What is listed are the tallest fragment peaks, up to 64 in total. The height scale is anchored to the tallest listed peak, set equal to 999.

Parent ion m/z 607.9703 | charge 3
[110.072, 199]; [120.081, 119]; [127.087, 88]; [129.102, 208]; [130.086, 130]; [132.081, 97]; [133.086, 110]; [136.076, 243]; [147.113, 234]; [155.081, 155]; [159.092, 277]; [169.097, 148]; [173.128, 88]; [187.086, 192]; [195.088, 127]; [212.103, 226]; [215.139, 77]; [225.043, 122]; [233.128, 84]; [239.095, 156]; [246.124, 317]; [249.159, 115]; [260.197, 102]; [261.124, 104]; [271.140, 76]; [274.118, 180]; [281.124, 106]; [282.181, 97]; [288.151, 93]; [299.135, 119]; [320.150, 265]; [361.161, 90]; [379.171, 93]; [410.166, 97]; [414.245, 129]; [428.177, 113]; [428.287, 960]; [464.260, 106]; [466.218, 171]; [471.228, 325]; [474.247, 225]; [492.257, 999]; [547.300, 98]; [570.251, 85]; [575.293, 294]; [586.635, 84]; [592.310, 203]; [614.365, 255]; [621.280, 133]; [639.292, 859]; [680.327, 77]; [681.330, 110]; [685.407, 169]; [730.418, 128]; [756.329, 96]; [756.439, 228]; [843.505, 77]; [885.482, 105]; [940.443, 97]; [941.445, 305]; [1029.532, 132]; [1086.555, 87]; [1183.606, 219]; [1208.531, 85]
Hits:
  HGPSLM(ox)PGGSEAAWPAIK [0.99]
Formula: C81H124N22O24S
Explained intensity: 66%
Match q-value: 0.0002
Species: Phaffia rhodozyma
Matched peaks: {"b5": 492.257, "y4": 428.287, "b6": 639.292, "b6-CH4SO": 575.293, "W immonium": 159.092, "b6 2+": 320.150, "y5": 614.365, "y1": 147.113, "y7": 756.439, "int PGG": 212.103, "b5-H2O": 474.247, "y12": 1183.606, "y1-H2O": 129.102, "y12 2+": 592.310, "H immonium": 110.072, "y6": 685.407, "int GP": 155.081, "int PA": 169.097, "b6-H2O": 621.280, "y10": 1029.532, "y1-NH3": 130.086, "b2": 195.088, "int PGGS": 299.135, "int PGGSE": 428.177, "a5": 464.260, "y8": 885.482, "y2": 260.197, "int PAI": 282.181, "b4": 379.171, "b4-H2O": 361.161, "int GP-CO": 127.087, "y11": 1086.555, "b13": 1208.531, "p-CH4SO 3+": 586.635}

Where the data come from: The sample was sourced from Phaffia rhodozyma. Experimental condition: strain: CBS 6938; genotype: wild type; material: cells; time: 12 h culture; extract: K-ε-GG ubiquitin remnant peptide enrichment. The protease here was trypsin. Instrument: Q Exactive HF-X, HCD.